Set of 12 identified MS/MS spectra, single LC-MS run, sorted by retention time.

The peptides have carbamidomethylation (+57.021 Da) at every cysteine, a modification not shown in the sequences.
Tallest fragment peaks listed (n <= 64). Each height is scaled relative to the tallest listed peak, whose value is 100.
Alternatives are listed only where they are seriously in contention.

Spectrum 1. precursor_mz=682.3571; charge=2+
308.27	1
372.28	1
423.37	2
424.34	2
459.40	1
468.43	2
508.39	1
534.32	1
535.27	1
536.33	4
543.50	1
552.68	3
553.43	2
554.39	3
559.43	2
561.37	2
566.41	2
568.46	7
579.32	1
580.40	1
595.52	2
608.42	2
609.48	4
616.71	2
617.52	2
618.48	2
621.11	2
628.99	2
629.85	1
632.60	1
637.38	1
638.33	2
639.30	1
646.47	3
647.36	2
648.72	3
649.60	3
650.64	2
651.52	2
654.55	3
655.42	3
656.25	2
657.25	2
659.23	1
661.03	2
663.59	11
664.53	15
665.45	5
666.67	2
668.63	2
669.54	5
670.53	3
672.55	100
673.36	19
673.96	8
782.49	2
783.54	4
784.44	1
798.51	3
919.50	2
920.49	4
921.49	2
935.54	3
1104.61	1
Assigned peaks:
y8^2	468.43
y10^2	568.46
y6	669.54
y6+i	670.53
y7	798.51
y8	935.54
Best match: VESLHEQHSGLK
Estimated confidence: 90%

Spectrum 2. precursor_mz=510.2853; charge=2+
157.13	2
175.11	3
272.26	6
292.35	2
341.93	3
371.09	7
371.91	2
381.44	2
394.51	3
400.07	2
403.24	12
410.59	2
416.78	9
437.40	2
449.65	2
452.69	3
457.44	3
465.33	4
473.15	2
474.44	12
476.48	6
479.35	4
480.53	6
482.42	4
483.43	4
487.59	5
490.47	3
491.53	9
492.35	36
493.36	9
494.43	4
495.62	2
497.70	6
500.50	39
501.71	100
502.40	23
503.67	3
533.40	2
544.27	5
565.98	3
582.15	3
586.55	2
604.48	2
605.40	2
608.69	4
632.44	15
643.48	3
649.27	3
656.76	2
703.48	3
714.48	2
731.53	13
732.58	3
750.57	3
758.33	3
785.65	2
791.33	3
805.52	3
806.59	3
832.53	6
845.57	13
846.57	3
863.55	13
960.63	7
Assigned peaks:
y1	175.11
y2-NH3	272.26
b4	476.48
precursor-H2O^2	501.71
b5	533.40
a6	604.48
b6	632.44
y6	643.48
a7	703.48
b7-NH3	714.48
b7	731.53
b7+i	732.58
b8	845.57
y8	863.55
Best match: RGYVGVVNR
Estimated confidence: 90%

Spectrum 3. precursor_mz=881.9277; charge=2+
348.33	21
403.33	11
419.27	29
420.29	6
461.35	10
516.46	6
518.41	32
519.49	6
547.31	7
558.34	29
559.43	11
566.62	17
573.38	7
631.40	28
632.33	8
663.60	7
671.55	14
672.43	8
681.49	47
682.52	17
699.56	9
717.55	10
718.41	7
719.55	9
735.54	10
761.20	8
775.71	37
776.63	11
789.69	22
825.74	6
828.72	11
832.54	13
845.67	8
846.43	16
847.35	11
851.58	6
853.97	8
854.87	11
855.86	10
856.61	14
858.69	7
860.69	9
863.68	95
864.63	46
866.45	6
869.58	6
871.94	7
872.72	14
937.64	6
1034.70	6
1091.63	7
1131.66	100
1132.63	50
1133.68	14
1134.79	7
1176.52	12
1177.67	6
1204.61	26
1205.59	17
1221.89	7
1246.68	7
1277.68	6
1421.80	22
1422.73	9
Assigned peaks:
y5	547.31
b8-NH3	671.55
b8-NH3+i	672.43
y7	719.55
y15^2	761.20
y16^2	789.69
y8	832.54
y11	1176.52
y11+i	1177.67
y12	1277.68
y14	1421.80
y14+i	1422.73
Best match: NAGVGSTTNELTADSTPK
Estimated confidence: 90%

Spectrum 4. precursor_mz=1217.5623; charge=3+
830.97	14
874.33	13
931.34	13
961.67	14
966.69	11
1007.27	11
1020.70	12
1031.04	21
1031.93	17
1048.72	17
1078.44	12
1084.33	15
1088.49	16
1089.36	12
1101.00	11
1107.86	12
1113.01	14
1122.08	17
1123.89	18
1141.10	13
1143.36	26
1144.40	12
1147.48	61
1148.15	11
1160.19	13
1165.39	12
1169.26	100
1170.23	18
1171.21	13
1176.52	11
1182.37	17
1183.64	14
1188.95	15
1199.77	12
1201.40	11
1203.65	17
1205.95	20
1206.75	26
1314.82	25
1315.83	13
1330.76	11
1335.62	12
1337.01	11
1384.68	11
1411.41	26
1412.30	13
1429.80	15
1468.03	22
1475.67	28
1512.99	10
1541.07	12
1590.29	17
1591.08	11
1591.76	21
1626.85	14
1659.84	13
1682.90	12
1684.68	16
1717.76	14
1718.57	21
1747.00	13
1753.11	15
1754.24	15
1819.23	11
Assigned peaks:
y18^2	874.33
y10	966.69
y22^2	1031.04
y23^2	1088.49
b21^2	1169.26
b10-H2O	1201.40
y14	1314.82
y14+i	1315.83
y15	1429.80
b12	1475.67
y17	1659.84
y18	1747.00
b34^2	1753.11
Best match: GVQCEEEEEEKKDSGVASTEDSSSSHITAAALAAK
Estimated confidence: 90%

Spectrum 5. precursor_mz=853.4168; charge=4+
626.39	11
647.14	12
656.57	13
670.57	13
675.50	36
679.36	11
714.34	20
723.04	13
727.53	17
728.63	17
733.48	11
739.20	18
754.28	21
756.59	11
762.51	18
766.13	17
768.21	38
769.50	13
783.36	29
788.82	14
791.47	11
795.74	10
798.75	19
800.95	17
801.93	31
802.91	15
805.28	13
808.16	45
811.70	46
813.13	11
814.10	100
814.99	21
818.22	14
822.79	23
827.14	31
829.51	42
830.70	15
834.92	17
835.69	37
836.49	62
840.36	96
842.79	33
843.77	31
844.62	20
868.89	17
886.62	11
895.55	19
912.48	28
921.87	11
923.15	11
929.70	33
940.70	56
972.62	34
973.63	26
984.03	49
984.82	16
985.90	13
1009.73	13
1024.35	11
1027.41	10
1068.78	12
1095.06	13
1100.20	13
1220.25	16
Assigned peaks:
b6	626.39
y15^2	675.50
b16^2	723.04
b7	727.53
y19^2	811.70
y29^3	814.10
y30^3	842.79
b20^2 or y32^3	895.55
y22^2	940.70
b10	972.62
b10+i	973.63
y23^2	984.03
y24^2	1027.41
y29^2	1220.25
Best match: KVLDGLTASSPGSGSSSGSNSGGAGSGSVHPGGTAGLPR
Estimated confidence: 99%

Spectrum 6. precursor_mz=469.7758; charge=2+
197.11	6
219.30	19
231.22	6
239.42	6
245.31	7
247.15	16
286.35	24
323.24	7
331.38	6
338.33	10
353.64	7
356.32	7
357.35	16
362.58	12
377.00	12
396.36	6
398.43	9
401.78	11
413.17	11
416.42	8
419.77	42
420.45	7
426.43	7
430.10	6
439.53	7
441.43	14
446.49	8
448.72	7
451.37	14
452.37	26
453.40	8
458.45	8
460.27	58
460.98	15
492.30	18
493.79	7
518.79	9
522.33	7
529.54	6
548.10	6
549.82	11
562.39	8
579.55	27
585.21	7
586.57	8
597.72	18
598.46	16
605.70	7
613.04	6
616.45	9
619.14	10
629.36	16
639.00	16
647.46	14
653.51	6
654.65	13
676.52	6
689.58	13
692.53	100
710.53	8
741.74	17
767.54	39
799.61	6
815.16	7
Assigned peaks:
a2	219.30
b2	247.15
y2	338.33
y6^2	396.36
y3	451.37
precursor-H2O^2	460.98
y4-NH3	562.39
y4	579.55
y5	692.53
Best match: FVLQIYR
Estimated confidence: 98%

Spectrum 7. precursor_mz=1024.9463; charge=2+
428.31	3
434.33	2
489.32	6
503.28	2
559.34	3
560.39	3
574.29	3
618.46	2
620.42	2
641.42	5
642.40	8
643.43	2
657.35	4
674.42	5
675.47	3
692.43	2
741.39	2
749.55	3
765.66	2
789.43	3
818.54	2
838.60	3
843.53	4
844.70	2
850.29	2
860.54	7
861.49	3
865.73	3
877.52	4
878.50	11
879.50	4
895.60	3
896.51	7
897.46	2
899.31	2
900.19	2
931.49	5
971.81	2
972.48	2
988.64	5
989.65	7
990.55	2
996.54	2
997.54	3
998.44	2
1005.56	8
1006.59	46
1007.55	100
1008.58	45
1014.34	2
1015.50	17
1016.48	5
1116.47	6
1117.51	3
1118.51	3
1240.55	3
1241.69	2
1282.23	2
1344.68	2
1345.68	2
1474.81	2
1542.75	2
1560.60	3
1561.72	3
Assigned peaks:
y5	489.32
y6	620.42
y7	749.55
y8-NH3	860.54
y8-NH3+i	861.49
y8	877.52
y9-H2O	1006.59
b10-H2O or y9-NH3	1007.55
precursor-H2O^2	1015.50
y11	1240.55
y11+i	1241.69
y13	1474.81
b14-H2O	1542.75
b14	1560.60
b14+i	1561.72
Best match: SGSIDDSFTDFQEMPASSK
Estimated confidence: 90%

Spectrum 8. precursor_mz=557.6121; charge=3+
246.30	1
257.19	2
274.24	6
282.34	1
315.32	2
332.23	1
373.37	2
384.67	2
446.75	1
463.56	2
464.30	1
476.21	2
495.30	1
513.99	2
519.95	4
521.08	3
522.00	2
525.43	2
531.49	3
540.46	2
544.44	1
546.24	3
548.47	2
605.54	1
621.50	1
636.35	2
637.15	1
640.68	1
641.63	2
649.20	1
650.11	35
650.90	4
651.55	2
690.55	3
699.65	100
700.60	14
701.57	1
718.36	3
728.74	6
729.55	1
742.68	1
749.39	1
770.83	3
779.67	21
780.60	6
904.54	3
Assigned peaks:
b2	274.24
y11^2	650.11
y12^2	699.65
y6	718.36
y13^2	779.67
y7	904.54
Best match: LCVGSLHWLEEAEK
Estimated confidence: 99%

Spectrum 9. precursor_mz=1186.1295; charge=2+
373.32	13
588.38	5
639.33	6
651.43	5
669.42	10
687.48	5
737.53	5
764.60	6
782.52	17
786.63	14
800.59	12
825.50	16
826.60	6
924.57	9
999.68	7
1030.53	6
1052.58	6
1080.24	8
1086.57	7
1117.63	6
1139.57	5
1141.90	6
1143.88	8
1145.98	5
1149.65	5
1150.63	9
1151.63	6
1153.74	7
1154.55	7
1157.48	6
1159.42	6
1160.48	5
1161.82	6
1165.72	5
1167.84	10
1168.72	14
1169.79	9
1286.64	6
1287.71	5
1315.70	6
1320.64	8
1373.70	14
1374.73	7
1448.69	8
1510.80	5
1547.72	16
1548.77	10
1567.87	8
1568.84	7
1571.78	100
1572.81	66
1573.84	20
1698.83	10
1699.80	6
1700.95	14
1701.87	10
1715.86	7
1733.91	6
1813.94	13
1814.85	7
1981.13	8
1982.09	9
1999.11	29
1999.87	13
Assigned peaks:
y3	373.32
b7-H2O	782.52
y14^2	786.63
b7	800.59
y9-NH3	999.68
y10	1117.63
y14	1571.78
y14+i	1572.81
y15	1700.95
y15+i	1701.87
y16	1813.94
y16+i	1814.85
b18-H2O	1981.13
b18	1999.11
Best match: ITLTEIEPPLM[Oxidation]TATQETIPEK
Estimated confidence: 90%

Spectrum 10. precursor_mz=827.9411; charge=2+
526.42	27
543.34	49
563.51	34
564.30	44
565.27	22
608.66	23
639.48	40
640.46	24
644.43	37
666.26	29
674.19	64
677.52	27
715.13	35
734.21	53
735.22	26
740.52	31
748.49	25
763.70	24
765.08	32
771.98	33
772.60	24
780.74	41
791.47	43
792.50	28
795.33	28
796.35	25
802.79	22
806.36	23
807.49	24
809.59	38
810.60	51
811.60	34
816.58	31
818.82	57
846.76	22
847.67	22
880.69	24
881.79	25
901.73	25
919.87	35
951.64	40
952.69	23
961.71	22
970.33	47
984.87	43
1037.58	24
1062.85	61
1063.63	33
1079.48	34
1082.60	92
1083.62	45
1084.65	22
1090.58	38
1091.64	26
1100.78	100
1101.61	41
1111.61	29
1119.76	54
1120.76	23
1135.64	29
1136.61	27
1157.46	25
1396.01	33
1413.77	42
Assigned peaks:
y4	526.42
y5	639.48
precursor-H2O^2	818.82
y7	880.69
y8	951.64
y8+i	952.69
y9	1082.60
y9+i	1083.62
b10-H2O	1111.61
Best match: LCEAVMAQILEHLK
Estimated confidence: 90%

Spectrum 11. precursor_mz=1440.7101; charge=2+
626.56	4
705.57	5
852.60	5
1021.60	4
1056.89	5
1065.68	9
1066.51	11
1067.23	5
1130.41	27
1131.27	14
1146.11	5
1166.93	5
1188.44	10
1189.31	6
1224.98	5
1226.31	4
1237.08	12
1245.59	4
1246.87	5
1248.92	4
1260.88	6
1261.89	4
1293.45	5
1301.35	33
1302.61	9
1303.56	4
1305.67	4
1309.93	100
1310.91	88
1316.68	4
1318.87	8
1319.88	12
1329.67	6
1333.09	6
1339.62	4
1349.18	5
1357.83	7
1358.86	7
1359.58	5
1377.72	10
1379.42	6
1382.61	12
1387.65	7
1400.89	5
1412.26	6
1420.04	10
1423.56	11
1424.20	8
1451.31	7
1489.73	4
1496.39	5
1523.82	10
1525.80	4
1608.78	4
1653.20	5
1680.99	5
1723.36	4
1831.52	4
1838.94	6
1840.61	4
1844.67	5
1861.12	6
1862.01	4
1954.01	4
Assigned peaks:
y6	705.57
y7	852.60
y18^2	1065.68
y19^2	1130.41
b10	1188.44
b10+i	1189.31
y22^2	1309.93
y11-H2O	1339.62
y11	1357.83
y11+i	1358.86
b13	1523.82
y16	1861.12
y16+i	1862.01
Best match: FDFPDELRPAVVHGVWYFNSPYPK
Estimated confidence: 90%

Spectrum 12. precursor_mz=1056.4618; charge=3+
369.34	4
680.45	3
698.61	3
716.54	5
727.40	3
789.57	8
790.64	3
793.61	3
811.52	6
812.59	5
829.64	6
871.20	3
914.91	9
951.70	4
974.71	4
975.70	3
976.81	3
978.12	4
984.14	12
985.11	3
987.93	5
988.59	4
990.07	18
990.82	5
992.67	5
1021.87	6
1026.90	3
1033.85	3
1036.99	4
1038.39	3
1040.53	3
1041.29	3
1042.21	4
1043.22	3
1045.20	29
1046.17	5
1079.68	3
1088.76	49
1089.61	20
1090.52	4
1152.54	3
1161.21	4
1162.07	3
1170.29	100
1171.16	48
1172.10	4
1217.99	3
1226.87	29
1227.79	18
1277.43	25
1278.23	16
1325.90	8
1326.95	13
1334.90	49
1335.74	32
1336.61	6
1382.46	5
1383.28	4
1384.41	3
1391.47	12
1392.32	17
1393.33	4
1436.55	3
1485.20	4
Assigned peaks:
y6	727.40
y14^2	789.57
b7-H2O	811.52
b7	829.64
y25-H2O^3 or y25-NH3^3	984.14
y17^2	987.93
y25^3	990.07
b8	992.67
y18^2	1045.20
y19^2	1088.76
y20^2	1170.29
y21^2	1226.87
y22^2	1277.43
y23^2	1334.90
y24^2	1391.47
Best match: LSWIDTLYSNFSYGAEDYDAEGHEEQK
Estimated confidence: 99%

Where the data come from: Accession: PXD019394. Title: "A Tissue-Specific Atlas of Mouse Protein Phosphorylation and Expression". The origin of the sample is Mus musculus. Conditions of this sample: run type: fraction series; material: brain; extract: whole proteome, in-gel tryptic digest; fraction: 5. Enzymatic digestion was performed using trypsin. The spectra come from LTQ Orbitrap, and fragmentation was by CID. Low-resolution MS/MS; allow 0.5 m/z on fragment masses.